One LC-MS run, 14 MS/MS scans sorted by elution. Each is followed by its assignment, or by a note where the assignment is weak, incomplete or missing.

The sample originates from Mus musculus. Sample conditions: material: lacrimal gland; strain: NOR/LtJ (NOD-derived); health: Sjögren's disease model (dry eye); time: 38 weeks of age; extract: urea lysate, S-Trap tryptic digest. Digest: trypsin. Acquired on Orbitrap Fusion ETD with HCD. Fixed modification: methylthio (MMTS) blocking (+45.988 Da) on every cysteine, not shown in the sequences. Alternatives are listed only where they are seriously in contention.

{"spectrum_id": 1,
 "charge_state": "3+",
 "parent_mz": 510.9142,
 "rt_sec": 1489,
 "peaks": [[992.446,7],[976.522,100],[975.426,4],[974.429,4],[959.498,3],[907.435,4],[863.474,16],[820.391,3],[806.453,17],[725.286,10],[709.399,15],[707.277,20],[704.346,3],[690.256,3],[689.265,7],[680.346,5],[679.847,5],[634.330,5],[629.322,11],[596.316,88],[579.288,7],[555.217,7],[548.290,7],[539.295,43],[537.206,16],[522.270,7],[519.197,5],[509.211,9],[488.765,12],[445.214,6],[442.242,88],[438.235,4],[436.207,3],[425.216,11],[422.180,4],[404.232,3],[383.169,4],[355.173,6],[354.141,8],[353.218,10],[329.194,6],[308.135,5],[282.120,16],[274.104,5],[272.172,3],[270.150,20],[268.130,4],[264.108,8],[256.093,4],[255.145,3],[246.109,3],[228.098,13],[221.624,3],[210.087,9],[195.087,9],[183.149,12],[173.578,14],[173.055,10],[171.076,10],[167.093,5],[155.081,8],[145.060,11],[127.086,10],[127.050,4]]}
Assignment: CQNYGILPVNHAR
Confidence: 0.55
Runners-up: another sequence or form, 0.45
Identified fragments: 596.316 is y_5, 707.277 is b_6-H2O, 725.286 is b_6, 806.453 is y_7

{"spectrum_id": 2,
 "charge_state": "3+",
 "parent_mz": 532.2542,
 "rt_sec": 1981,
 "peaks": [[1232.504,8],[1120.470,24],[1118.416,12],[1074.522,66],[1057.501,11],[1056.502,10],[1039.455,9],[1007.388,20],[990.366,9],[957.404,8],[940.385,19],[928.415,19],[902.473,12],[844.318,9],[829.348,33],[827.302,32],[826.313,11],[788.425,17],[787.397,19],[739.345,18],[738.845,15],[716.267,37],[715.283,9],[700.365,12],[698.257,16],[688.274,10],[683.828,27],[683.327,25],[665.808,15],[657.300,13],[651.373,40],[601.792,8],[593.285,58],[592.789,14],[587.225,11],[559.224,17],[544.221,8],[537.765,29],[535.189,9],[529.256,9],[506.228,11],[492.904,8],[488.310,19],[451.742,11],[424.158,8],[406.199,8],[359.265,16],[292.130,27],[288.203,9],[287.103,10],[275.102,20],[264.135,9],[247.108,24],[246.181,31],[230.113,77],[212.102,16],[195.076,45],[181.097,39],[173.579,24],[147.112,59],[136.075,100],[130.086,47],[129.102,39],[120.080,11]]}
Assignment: TQYQGDNHYELVK
Confidence: 0.99
Runners-up: -
Source protein: Predicted gene 5938 (Gm5938, A2AEN9)
Identified fragments: 129.102 is y_1-H2O, 130.086 is y_1-NH3, 136.075 is immonium Y, 147.112 is y_1, 212.102 is b_2-H2O, 230.113 is b_2, 246.181 is y_2, 264.135 is internal QY-CO, 292.130 is internal QY, 359.265 is y_3, 406.199 is internal YEL, 424.158 is internal GDNH, 451.742 is y_7++, 488.310 is y_4, 529.256 is y_9-NH3++, 537.765 is y_9++, 592.789 is y_10-H2O++, 593.285 is y_10-NH3++, 601.792 is y_10++, 651.373 is y_5, 683.327 is y_11++, 683.828 is y_11++ iso1, 738.845 is y_12-NH3++, 739.345 is y_12-NH3++ iso1, 788.425 is y_6, 902.473 is y_7, 1056.502 is y_9-H2O, 1057.501 is y_9-NH3, 1074.522 is y_9

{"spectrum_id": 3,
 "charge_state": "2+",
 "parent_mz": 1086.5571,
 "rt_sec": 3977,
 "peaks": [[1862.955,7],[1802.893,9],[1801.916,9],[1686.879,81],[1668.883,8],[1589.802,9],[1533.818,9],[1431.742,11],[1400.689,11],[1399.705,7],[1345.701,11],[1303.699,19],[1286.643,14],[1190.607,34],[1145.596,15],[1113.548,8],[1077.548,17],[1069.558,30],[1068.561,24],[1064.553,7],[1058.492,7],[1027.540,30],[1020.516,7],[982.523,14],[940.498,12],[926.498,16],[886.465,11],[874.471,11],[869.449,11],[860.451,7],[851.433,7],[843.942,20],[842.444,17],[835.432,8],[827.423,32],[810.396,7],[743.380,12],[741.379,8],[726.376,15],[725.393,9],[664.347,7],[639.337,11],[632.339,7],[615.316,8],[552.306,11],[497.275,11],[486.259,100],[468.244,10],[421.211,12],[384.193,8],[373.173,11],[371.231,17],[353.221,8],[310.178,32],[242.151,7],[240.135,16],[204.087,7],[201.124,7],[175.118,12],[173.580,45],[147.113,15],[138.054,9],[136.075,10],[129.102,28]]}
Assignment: KEIDPGTQLYTVTSSLEYK
Confidence: 0.99
Runners-up: -
Source protein: CD166 antigen (Alcam, Q61490)
Identified fragments: 129.102 is y_1-H2O, 136.075 is immonium Y, 147.113 is y_1, 201.124 is internal TV, 240.135 is b_2-H2O, 242.151 is internal QL, 310.178 is y_2, 353.221 is b_3-H2O, 371.231 is b_3, 384.193 is internal PGTQ, 421.211 is y_3-H2O, 468.244 is b_4-H2O, 486.259 is b_4, 497.275 is internal PGTQL, 552.306 is y_4, 615.316 is b_11-NH3++, 639.337 is y_5, 664.347 is b_12-H2O++, 726.376 is y_6, 741.379 is b_7, 810.396 is y_7-NH3, 827.423 is y_7, 835.432 is y_15-NH3++, 843.942 is y_15++, 851.433 is b_8-H2O, 869.449 is b_8, 926.498 is y_8, 982.523 is b_9, 1027.540 is y_9, 1077.548 is prec-H2O++, 1145.596 is b_10, 1190.607 is y_10, 1286.643 is y_11-NH3, 1303.699 is y_11, 1345.701 is b_12, 1431.742 is y_12, 1533.818 is b_14, 1589.802 is y_14, 1668.883 is y_15-H2O, 1686.879 is y_15, 1801.916 is y_16, 1862.955 is b_17

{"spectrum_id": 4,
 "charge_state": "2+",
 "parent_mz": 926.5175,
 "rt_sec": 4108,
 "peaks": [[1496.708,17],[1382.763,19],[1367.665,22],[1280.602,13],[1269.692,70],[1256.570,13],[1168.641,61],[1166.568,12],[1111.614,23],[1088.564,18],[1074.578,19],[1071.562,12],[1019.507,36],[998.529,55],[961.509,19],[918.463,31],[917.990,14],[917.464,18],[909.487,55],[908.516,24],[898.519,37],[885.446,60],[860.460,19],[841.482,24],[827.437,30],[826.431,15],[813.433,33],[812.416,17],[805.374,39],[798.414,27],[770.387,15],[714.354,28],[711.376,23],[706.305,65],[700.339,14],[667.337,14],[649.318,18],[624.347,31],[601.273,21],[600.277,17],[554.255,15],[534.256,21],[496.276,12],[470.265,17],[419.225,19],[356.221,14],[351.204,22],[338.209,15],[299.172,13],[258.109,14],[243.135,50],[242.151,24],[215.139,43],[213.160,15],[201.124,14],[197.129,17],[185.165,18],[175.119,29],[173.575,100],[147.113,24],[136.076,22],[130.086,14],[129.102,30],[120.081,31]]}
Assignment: LVEQLTGLISSSPGPPTR
Confidence: 0.90
Runners-up: -
Source protein: HEAT repeat-containing protein 5B (Heatr5b, Q8C547)
Identified fragments: 175.119 is y_1, 185.165 is a_2, 213.160 is b_2, 470.265 is b_4, 624.347 is y_6, 711.376 is y_7, 798.414 is y_8, 885.446 is y_9, 917.990 is prec-NH3++, 998.529 is y_10, 1111.614 is y_11, 1168.641 is y_12, 1269.692 is y_13, 1382.763 is b_14

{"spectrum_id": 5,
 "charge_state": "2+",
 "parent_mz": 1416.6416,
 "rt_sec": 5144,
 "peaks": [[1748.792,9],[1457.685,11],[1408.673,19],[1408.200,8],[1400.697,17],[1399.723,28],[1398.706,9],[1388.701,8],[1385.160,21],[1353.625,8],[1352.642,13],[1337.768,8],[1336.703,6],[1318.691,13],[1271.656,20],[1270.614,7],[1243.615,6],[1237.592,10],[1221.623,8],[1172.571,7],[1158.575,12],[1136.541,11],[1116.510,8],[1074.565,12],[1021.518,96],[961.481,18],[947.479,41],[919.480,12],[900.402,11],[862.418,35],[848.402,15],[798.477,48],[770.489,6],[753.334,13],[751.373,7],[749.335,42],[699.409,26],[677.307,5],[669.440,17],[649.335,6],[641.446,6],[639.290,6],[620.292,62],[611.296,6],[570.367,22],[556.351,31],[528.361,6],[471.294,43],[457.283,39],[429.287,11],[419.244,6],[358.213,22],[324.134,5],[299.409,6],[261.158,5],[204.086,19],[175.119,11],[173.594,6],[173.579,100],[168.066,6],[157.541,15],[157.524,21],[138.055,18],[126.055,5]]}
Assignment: LDWSHNFTNM(+15.99)LGYTDPQFTELMR
Confidence: 0.90
Runners-up: -
Identified fragments: 175.119 is y_1, 419.244 is y_3, 611.296 is a_5, 639.290 is b_5, 649.335 is y_5, 753.334 is b_6, 900.402 is b_7, 1021.518 is y_8, 1136.541 is y_9, 1237.592 is y_10, 1457.685 is y_12

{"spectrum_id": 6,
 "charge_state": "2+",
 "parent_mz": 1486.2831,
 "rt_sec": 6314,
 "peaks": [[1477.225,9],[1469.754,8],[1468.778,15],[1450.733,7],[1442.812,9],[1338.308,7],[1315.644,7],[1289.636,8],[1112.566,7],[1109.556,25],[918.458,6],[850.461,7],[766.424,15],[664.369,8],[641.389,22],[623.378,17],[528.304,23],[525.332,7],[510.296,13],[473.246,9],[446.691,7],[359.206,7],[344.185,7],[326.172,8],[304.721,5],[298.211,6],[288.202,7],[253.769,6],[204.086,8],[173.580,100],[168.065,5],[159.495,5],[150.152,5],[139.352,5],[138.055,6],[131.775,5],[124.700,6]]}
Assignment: ETLLALLPGLSISAHQNYAEWLQEFK
Confidence: 0.60
Runners-up: another sequence or form, 0.40
Identified fragments: 326.172 is b_3-H2O, 344.185 is b_3, 510.296 is b_5-H2O, 528.304 is b_5, 623.378 is b_6-H2O, 641.389 is b_6, 664.369 is y_5, 1109.556 is y_19++

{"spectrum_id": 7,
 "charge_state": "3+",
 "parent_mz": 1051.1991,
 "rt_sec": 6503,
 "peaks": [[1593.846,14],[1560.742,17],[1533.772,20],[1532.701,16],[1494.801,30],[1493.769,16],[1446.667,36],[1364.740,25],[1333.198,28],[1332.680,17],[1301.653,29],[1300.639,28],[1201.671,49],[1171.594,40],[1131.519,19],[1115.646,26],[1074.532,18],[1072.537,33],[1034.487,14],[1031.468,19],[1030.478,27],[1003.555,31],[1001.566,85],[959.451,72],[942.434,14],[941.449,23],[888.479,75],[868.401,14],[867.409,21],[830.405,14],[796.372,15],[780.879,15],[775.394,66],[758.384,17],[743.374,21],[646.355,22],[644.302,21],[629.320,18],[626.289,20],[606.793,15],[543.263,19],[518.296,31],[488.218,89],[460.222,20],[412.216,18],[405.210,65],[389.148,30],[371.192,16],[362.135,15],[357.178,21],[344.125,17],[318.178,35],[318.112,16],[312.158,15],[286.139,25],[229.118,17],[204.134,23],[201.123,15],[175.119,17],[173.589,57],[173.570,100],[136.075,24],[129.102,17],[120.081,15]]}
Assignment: VGEMAPPNAYTVTDLVEYSIIIEQLSNGK
Confidence: 0.98
Runners-up: -
Source protein: Dolichyl-diphosphooligosaccharide--protein glycosyltransferase 48 kDa subunit (Ddost, O54734)
Identified fragments: 129.102 is a_2, 136.075 is immonium Y, 201.123 is internal TV, 204.134 is y_2, 229.118 is internal DL, 286.139 is b_3, 318.112 is internal GEM, 318.178 is y_3, 371.192 is internal IEQ, 389.148 is internal GEMA, 405.210 is y_4, 460.222 is a_5, 488.218 is b_5, 518.296 is y_5, 629.320 is y_6-NH3, 644.302 is internal PPNAYT, 646.355 is y_6, 775.394 is y_7, 796.372 is b_8, 867.409 is b_9, 888.479 is y_8, 1001.566 is y_9, 1030.478 is b_10, 1131.519 is b_11, 1201.671 is y_11, 1332.680 is y_24++, 1364.740 is y_12, 1446.667 is b_14, 1493.769 is y_13

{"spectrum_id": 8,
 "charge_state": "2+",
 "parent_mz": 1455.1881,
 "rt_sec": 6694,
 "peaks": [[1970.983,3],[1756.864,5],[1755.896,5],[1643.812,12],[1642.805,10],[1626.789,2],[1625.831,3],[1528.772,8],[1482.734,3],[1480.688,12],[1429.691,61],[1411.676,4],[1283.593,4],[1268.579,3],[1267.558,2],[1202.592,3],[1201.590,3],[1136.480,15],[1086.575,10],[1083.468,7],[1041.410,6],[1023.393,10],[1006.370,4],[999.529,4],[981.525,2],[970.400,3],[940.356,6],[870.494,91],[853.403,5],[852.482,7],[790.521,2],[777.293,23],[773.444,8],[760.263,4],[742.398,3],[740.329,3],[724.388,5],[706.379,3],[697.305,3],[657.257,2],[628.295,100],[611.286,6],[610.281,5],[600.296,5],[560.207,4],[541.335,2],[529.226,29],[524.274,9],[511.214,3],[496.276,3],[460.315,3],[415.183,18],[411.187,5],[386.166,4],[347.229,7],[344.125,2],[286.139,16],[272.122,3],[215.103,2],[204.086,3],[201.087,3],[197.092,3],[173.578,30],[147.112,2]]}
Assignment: (+42.01)-TAAENVCYTLINVPMDSEPPSEISLK
Confidence: 0.99
Runners-up: -
Source protein: Coatomer subunit beta (Copb1, Q9JIF7)
Identified fragments: 147.112 is y_1, 197.092 is b_2-H2O, 201.087 is internal AE, 215.103 is b_2, 286.139 is b_3, 347.229 is y_3, 386.166 is internal AAEN, 411.187 is internal SEPP, 415.183 is b_4, 460.315 is y_4, 511.214 is b_5-H2O, 524.274 is internal PPSEI, 529.226 is b_5, 560.207 is internal PMDSE, 600.296 is a_6, 610.281 is b_6-H2O, 628.295 is b_6, 657.257 is internal PMDSEP, 760.263 is b_7-NH3, 773.444 is y_7, 777.293 is b_7, 852.482 is y_8-H2O, 870.494 is y_8, 940.356 is b_8, 981.525 is y_9-H2O, 999.529 is y_9, 1023.393 is b_9-H2O, 1041.410 is b_9, 1086.575 is y_10, 1136.480 is b_10-H2O, 1201.590 is y_11, 1202.592 is y_11 iso1, 1267.558 is b_11, 1411.676 is y_13-H2O, 1429.691 is y_13, 1480.688 is b_13, 1528.772 is y_14, 1642.805 is y_15, 1643.812 is y_15 iso1, 1755.896 is y_16

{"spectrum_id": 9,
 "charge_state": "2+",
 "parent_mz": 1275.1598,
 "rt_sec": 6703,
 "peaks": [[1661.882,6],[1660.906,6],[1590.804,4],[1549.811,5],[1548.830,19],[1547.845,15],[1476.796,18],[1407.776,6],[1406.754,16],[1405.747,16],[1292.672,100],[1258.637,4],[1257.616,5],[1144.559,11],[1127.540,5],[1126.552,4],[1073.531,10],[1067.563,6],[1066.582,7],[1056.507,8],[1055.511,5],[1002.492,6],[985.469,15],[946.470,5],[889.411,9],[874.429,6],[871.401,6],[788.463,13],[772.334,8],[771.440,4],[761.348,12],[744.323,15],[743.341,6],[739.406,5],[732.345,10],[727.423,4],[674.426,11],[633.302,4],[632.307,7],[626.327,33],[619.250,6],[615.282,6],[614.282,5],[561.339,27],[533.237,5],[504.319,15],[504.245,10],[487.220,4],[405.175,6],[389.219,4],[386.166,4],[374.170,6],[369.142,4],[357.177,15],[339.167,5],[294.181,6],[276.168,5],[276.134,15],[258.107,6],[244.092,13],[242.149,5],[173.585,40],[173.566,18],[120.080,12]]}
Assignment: QDIFQEQLAAIPEFMNLGPLFK
Confidence: 0.99
Runners-up: -
Source protein: Coatomer subunit gamma-2 (Copg2, Q9QXK3)
Identified fragments: 120.080 is immonium F, 242.149 is internal QL, 244.092 is b_2, 258.107 is internal QE, 276.134 is internal FQ, 294.181 is y_2, 339.167 is b_3-H2O, 357.177 is b_3, 374.170 is internal PEF, 386.166 is internal QEQ, 389.219 is internal IFQ, 405.175 is internal FQE, 487.220 is b_4-NH3, 504.245 is b_4, 504.319 is y_4, 533.237 is internal FQEQ, 561.339 is y_5, 615.282 is b_5-NH3, 619.250 is internal PEFMN, 632.307 is b_5, 674.426 is y_6, 743.341 is b_6-H2O, 744.323 is b_6-NH3, 761.348 is b_6, 771.440 is y_7-NH3, 788.463 is y_7, 871.401 is b_7-H2O, 889.411 is b_7, 985.469 is b_8-NH3, 1002.492 is b_8, 1055.511 is b_9-H2O, 1056.507 is b_9-NH3, 1066.582 is y_9, 1073.531 is b_9, 1126.552 is b_10-H2O, 1127.540 is b_10-NH3, 1144.559 is b_10, 1292.672 is y_11, 1405.747 is y_12, 1406.754 is y_12 iso1, 1476.796 is y_13, 1547.845 is y_14, 1660.906 is y_15

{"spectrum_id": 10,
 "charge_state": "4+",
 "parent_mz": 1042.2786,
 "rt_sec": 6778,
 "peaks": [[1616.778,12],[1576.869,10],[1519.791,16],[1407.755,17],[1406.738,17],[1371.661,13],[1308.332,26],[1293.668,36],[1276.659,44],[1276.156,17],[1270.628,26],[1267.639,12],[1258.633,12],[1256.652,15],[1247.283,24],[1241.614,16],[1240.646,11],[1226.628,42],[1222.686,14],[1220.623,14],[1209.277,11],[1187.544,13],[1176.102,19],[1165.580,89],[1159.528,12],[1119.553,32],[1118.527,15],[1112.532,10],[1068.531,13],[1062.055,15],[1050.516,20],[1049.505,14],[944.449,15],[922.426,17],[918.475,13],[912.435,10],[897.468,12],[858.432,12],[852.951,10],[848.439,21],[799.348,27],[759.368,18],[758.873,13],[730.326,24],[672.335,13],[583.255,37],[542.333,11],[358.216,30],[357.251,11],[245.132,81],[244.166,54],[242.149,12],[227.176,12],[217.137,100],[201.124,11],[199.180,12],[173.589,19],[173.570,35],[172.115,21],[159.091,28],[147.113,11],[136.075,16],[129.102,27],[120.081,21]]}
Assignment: MLLADQGQSWKEEVVTIDTWMQGLLKPTCLYGQLPK
Confidence: 0.99
Runners-up: -
Identified fragments: 129.102 is y_1-H2O, 136.075 is immonium Y, 147.113 is y_1, 159.091 is immonium W, 199.180 is internal LL-CO, 201.124 is internal VT, 217.137 is a_2, 227.176 is internal LL, 242.149 is internal QL, 244.166 is y_2, 245.132 is b_2, 357.251 is y_3, 358.216 is b_3, 542.333 is y_5, 672.335 is b_6, 758.873 is b_13++, 852.951 is y_15++, 918.475 is y_16++, 944.449 is b_9, 1050.516 is y_9-H2O, 1062.055 is y_18++, 1068.531 is y_9, 1112.532 is b_10-H2O, 1119.553 is y_19++, 1165.580 is y_10, 1176.102 is y_20++, 1226.628 is y_21++, 1241.614 is b_11-NH3, 1258.633 is b_11, 1267.639 is y_22-NH3++, 1270.628 is b_33+++, 1276.156 is y_22++, 1276.659 is y_11-NH3, 1293.668 is y_11, 1308.332 is b_34+++, 1371.661 is b_24-H2O++, 1406.738 is y_12, 1576.869 is y_14

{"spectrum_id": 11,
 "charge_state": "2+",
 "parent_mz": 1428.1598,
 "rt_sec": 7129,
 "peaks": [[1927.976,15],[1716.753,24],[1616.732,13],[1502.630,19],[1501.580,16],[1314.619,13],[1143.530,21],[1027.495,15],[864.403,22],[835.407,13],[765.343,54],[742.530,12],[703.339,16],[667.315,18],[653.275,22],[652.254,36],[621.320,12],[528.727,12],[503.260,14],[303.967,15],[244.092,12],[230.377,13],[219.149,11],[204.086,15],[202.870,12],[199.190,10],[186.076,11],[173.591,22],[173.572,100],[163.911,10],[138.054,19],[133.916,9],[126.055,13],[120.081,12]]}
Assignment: VFDQYLNFITLEDDMFVLCNQNK
Confidence: 0.60
Runners-up: another sequence or form, 0.40
Identified fragments: 120.081 is immonium F, 219.149 is a_2, 503.260 is y_4, 652.254 is y_5, 765.343 is y_6, 1027.495 is b_8

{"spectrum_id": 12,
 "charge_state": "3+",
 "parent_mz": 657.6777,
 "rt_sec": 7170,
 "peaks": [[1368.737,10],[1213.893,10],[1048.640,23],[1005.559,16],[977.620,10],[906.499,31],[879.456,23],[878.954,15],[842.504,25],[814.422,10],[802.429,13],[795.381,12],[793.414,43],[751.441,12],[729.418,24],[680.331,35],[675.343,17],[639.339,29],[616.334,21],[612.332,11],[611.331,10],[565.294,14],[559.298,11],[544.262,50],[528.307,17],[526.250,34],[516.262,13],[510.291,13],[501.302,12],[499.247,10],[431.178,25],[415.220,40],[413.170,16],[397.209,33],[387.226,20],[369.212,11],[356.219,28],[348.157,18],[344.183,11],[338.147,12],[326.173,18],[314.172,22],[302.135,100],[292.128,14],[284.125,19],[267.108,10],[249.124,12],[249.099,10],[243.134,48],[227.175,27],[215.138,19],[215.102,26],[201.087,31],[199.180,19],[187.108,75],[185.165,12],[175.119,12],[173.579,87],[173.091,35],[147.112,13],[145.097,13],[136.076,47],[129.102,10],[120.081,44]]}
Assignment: DVAEFLYQVLIDSM(+15.99)ALK
Confidence: 0.99
Runners-up: -
Source protein: Signal recognition particle receptor subunit beta (Srprb, P47758)
Identified fragments: 120.081 is immonium F, 129.102 is y_1-H2O, 136.076 is immonium Y, 147.112 is y_1, 187.108 is a_2, 215.102 is b_2, 348.157 is internal AEF, 397.209 is y_7++, 501.302 is y_5-CH4SO, 565.294 is y_5, 675.343 is b_6, 680.331 is y_6, 729.418 is y_7-CH4SO, 793.414 is y_7, 878.954 is y_15++, 879.456 is y_15++ iso1, 906.499 is y_8, 1005.559 is y_9

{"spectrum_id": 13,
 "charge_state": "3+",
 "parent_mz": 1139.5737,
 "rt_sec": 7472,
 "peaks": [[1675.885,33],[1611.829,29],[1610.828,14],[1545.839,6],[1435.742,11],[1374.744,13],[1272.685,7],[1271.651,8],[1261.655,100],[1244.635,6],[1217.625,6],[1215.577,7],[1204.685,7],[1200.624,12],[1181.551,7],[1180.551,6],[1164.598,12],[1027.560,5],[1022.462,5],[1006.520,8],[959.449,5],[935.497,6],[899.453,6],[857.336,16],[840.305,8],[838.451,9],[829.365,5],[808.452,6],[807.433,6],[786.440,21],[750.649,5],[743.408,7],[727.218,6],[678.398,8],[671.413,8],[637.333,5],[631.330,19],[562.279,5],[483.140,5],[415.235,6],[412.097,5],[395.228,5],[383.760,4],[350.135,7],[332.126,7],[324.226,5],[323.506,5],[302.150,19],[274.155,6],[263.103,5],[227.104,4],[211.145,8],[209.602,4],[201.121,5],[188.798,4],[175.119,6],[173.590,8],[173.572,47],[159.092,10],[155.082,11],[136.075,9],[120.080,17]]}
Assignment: FCDAFNIPLITFVDVPGFLPGTAQEYGGIIR
Confidence: 0.90
Runners-up: -
Source protein: Propionyl-CoA carboxylase beta chain, mitochondrial (Pccb, Q99MN9)
Identified fragments: 120.080 is immonium F, 136.075 is immonium Y, 155.082 is internal PG, 175.119 is y_1, 211.145 is internal IP, 302.150 is internal PGF, 324.226 is internal IPL, 332.126 is internal EYG-H2O, 350.135 is internal EYG, 412.097 is b_3, 415.235 is internal PGFL, 483.140 is b_4, 631.330 is y_12++, 671.413 is internal PLITFV, 678.398 is y_6, 727.218 is b_6-NH3, 807.433 is y_7, 838.451 is y_16++, 840.305 is b_7-NH3, 857.336 is b_7, 935.497 is y_8, 1006.520 is y_9, 1164.598 is y_11, 1180.551 is b_10, 1181.551 is b_10 iso1, 1244.635 is y_12-NH3, 1261.655 is y_12, 1374.744 is y_13, 1675.885 is y_16

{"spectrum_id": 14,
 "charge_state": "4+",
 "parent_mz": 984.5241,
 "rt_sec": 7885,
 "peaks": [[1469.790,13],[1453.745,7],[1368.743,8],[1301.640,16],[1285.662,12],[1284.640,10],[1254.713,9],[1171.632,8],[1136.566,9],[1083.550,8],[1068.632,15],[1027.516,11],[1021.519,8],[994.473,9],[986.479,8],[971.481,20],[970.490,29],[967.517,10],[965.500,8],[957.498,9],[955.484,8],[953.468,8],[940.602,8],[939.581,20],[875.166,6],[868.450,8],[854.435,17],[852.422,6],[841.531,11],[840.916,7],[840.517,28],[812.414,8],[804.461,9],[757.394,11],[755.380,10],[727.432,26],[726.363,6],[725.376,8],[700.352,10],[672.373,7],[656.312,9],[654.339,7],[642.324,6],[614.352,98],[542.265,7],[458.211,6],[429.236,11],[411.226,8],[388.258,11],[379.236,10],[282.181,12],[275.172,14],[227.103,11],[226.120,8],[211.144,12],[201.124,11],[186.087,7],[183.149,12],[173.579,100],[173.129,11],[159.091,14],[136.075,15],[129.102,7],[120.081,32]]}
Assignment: VTVEPQASGTPSFPLVSLFFYVVTDGQEVLLPEIGAK
Confidence: 0.90
Runners-up: -
Source protein: Mannosyl-oligosaccharide glucosidase (Mogs, Q80UM7)
Identified fragments: 120.081 is immonium F, 129.102 is y_1-H2O, 136.075 is immonium Y, 173.129 is a_2, 183.149 is internal PL-CO, 186.087 is internal GQ, 201.124 is b_2, 211.144 is internal PL, 226.120 is internal PQ, 227.103 is internal EP, 275.172 is y_3, 282.181 is b_3-H2O, 388.258 is y_4, 411.226 is b_4-H2O, 429.236 is b_4, 458.211 is internal FFY, 614.352 is y_6, 654.339 is b_6, 725.376 is b_7, 727.432 is y_7, 812.414 is b_8, 840.517 is y_8, 852.422 is b_9-NH3, 939.581 is y_9, 953.468 is b_10-NH3, 970.490 is b_10, 1068.632 is y_10, 1136.566 is b_12-H2O, 1301.640 is b_13, 1368.743 is y_13, 1469.790 is y_14